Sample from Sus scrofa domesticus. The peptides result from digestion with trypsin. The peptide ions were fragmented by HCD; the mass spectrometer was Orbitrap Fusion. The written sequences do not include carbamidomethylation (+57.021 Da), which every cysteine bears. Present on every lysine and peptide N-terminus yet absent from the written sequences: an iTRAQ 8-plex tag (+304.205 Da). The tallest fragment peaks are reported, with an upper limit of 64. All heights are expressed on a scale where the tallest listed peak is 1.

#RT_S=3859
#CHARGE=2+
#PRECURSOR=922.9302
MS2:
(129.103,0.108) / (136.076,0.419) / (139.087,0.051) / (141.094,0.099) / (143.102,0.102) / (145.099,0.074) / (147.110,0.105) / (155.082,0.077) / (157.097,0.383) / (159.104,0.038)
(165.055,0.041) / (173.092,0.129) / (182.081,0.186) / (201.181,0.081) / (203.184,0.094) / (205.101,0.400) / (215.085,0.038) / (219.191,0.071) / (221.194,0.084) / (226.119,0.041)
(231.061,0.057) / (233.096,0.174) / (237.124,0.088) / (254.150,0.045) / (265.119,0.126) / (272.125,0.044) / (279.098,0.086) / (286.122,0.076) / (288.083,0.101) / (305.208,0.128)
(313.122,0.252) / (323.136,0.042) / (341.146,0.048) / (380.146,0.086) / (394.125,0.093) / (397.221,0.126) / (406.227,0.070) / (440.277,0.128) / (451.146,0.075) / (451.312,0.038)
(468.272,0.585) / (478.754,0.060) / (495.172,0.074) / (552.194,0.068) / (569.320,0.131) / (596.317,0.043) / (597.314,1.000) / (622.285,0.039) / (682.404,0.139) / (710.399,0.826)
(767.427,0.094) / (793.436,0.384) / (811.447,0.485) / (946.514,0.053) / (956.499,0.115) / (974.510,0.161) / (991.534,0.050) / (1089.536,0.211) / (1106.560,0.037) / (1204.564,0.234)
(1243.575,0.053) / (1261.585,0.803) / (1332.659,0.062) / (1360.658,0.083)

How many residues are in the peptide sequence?
Peptide length = 13 residues.

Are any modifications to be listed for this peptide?
Nope.

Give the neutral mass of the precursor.
With 1.00728 as the proton mass, (m/z − 1.00728) × 2 = 1843.846 Da.

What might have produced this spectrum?
1. YEITYDDGVATMY [99%]

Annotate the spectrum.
[(182.081, "y1"), (313.122, "y2"), (468.272, "b1"), (597.314, "b2"), (710.399, "b3"), (811.447, "b4"), (974.510, "b5"), (1089.536, "b6"), (1204.564, "b7"), (1261.585, "b8"), (1360.658, "b9"), (793.436, "b4-H2O"), (956.499, "b5-H2O"), (1243.575, "b8-H2O"), (440.277, "a1"), (569.320, "a2"), (682.404, "a3"), (946.514, "a5"), (1332.659, "a9"), (129.103, "int GV-CO"), (155.082, "int AT-H2O"), (157.097, "int GV"), (173.092, "int AT"), (205.101, "int TM-CO"), (215.085, "int TM-H2O"), (231.061, "int DD"), (233.096, "int TM"), (237.124, "int TY-CO"), (265.119, "int TY"), (272.125, "int DGV"), (279.098, "int YD"), (288.083, "int DDG"), (380.146, "int TYD"), (394.125, "int YDD"), (451.146, "int YDDG"), (495.172, "int TYDD"), (136.076, "imm(Y)")]

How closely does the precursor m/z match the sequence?
-1.9 ppm, based on a calculated m/z of 922.9319.

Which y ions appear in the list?
y1 and y2.

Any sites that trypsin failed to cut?
Zero.